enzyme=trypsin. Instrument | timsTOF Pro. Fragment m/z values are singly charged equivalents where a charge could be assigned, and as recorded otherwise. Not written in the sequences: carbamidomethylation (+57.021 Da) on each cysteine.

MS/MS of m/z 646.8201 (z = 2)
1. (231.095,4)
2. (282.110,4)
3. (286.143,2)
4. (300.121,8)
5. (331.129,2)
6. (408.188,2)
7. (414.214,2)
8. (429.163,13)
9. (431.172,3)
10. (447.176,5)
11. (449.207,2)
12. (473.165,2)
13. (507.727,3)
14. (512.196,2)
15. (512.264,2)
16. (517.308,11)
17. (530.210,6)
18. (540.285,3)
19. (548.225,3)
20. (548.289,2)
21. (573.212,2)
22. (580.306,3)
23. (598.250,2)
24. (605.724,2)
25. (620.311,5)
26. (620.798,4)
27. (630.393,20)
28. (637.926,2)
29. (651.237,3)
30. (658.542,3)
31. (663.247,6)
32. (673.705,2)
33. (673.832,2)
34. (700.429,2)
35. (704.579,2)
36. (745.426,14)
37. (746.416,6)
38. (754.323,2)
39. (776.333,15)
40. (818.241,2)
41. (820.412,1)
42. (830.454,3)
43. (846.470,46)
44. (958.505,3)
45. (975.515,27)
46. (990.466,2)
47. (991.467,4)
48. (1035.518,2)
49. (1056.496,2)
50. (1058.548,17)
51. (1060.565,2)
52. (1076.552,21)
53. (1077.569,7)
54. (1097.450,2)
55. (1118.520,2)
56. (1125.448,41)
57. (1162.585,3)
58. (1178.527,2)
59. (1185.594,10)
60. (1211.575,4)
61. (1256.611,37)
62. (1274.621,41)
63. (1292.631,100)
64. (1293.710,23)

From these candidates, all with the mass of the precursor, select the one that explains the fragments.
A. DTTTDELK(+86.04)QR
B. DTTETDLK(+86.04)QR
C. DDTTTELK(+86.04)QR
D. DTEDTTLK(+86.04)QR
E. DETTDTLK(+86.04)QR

DTTETDLK(+86.04)QR (B).

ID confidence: 90%
Explained peaks:
1292.63  prec
846.47  y_6
975.52  y_7
1076.55  y_8
630.39  y_4
1058.55  y_8-H2O
776.33  b_7
745.43  y_5
429.16  b_4-H2O
517.31  y_3
300.12  b_3-H2O
663.25  b_6
530.21  b_5-H2O
447.18  b_4
580.31  y_9-H2O++
548.23  b_5
990.47  b_8
1118.52  b_9